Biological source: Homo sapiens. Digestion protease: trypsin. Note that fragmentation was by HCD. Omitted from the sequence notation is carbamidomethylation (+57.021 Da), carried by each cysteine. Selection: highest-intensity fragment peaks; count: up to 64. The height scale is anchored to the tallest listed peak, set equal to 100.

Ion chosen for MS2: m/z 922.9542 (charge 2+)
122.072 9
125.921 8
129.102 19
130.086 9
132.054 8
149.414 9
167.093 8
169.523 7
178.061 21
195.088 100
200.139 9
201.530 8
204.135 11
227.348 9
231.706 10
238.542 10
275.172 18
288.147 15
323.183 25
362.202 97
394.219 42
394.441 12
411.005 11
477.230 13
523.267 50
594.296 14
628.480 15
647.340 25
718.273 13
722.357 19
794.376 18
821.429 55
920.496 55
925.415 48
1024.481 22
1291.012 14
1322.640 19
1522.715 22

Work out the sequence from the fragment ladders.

Charge 2+ and m/z 922.9542 put the neutral mass of the precursor at 1843.894 Da.

Reading the y ions from the C-terminus, with water plus a proton (19.018) as the start:
y2 204.135: +185.117 = a gap, perhaps G + K
y3 275.172: +71.037 = A
y4 362.202: +87.030 = S
y5 477.230: +115.028 = D
y7 647.340: +170.110 = a gap, perhaps A + V, or G + L/I
y8 794.376: +147.036 = M(+15.99)
y9 925.415: +131.039 = M
y10 1024.481: +99.066 = V
y(n) 1322.640: +298.159 = a gap, left open
y(n) 1522.715: +200.075 = a gap, perhaps A + E
How far from the last y ion to MH+? 322.19 = a gap, left open

Here is the b series, read from the N-terminus and starting from a proton (1.007):
b2 195.088: +194.081 = a gap, perhaps G + H
b3 323.183: +128.095 = K
b4 394.219: +71.036 = A
b5 523.267: +129.048 = E
b6 594.296: +71.029 = A
b7 722.357: +128.061 = Q
b8 821.429: +99.072 = V
b9 920.496: +99.067 = V

What the steps support is (194.081 Da)KAEAQVVMM[Oxidation](170.110 Da)DSA(185.117 Da); they leave the rest open.

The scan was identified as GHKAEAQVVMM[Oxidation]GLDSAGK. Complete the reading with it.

Gap 194.081 -> GH (194.080)
Gap 170.110 -> GL (170.106)
Gap 185.117 -> GK (185.116)
Calculated mass 1843.892 Da; observed 1843.894 Da.

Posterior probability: 95%
Explained peaks: 195.088 b2 | 362.202 y4 | 920.496 b9 | 821.429 b8 | 523.267 b5 | 925.415 y9 | 394.219 b4 | 323.183 b3 | 647.340 y7 | 1522.715 y15 | 1024.481 y10 | 722.357 b7 | 129.102 y1-H2O | 1322.640 y13 | 275.172 y3 | 794.376 y8 | 594.296 b6 | 477.230 y5 | 204.135 y2 | 200.139 int KA | 130.086 y1-NH3 | 167.093 a2